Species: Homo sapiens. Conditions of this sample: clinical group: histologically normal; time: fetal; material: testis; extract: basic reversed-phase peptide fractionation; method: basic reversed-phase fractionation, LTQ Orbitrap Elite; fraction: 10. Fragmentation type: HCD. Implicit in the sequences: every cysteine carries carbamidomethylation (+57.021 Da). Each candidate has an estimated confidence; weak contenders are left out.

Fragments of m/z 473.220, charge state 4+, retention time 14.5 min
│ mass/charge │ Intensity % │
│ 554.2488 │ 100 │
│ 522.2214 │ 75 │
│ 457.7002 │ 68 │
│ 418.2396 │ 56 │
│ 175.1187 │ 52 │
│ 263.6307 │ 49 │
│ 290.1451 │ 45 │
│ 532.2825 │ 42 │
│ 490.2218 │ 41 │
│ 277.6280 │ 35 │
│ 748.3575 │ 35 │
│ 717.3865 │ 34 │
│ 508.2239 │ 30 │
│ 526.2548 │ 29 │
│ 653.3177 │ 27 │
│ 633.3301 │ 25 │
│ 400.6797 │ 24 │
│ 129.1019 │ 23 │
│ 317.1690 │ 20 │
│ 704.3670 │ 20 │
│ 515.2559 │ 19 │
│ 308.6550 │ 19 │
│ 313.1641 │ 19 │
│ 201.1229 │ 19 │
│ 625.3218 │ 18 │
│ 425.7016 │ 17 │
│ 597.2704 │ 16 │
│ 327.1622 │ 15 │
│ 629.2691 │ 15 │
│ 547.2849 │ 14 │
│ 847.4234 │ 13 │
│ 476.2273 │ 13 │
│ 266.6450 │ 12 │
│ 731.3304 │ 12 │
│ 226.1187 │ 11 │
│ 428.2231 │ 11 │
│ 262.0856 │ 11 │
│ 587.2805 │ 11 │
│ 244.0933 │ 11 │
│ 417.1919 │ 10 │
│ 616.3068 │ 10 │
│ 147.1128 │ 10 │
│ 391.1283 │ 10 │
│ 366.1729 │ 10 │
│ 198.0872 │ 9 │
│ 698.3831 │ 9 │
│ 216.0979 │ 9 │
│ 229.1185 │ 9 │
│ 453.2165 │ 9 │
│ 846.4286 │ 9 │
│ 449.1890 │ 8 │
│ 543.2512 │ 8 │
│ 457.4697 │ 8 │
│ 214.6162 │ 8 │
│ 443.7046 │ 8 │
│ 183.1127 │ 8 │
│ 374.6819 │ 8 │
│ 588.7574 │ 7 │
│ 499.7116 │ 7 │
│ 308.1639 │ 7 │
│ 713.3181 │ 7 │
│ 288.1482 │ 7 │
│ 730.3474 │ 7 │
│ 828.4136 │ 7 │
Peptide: MREHVM[Oxidation]NEVDTNKDR
Confidence in the match: 90%
Formula: C74H124N26O28S2
Theoretical neutral mass: 1888.8520 Da
Measured neutral mass: 1888.851 Da
Order taken from the database: M1-R2
Annotation: 175.1187 -> y1, 290.1451 -> y2, 418.2396 -> y3, 532.2825 -> y4, 266.6450 -> y4(2+), 633.3301 -> y5, 317.1690 -> y5(2+), 748.3575 -> y6, 374.6819 -> y6(2+), 847.4234 -> y7, 288.1482 -> b2, 417.1919 -> b3, 554.2488 -> b4, 277.6280 -> b4(2+), 653.3177 -> b5, 327.1622 -> b5(2+), 400.6797 -> b6(2+), 457.7002 -> b7(2+), 522.2214 -> b8(2+), 629.2691 -> b10(2+), 515.2559 -> y4-17, 616.3068 -> y5-17, 308.1639 -> y5-18(2+), 308.6550 -> y5-17(2+), 730.3474 -> y6-18, 731.3304 -> y6-17, 366.1729 -> y6-17(2+), 449.1890 -> b7-17(2+), 526.2548 -> a4, 625.3218 -> a5, 198.0872 -> int(TN-18), 201.1229 -> int(EV-28), 216.0979 -> int(TN), 229.1185 -> int(EV), 244.0933 -> int(NE), 262.0856 -> int(M[Oxidation]N), 391.1283 -> int(M[Oxidation]NE)